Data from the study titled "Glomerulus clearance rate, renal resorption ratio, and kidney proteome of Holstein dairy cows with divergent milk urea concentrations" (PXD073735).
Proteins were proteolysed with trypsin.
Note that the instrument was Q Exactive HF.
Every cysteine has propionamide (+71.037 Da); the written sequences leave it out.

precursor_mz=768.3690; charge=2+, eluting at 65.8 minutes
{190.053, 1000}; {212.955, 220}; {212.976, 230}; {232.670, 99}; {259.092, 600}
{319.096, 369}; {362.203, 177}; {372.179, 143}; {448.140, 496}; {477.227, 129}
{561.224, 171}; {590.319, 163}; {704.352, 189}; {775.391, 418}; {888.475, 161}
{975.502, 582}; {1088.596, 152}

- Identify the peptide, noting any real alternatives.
  (+42.01)-M(+15.99)EEISLANLDTNK
Confidence: 0.99
Competing matches: none found

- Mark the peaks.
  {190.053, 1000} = b(1); {212.955, 220} = unknown; {212.976, 230} = unknown; {232.670, 99} = unknown; {259.092, 600} = internal-EE
{319.096, 369} = b(2); {362.203, 177} = y(3); {372.179, 143} = internal-EEI; {448.140, 496} = b(3); {477.227, 129} = y(4)
{561.224, 171} = b(4); {590.319, 163} = y(5); {704.352, 189} = y(6); {775.391, 418} = y(7); {888.475, 161} = y(8)
{975.502, 582} = y(9); {1088.596, 152} = y(10)

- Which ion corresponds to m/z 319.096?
  The ion b(2) gives the peak at m/z 319.096; it corresponds to the first 2 residues (ME), charge 1+.

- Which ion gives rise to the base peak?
  m/z 190.053 represents b(1), namely the first residue (M), charge 1+.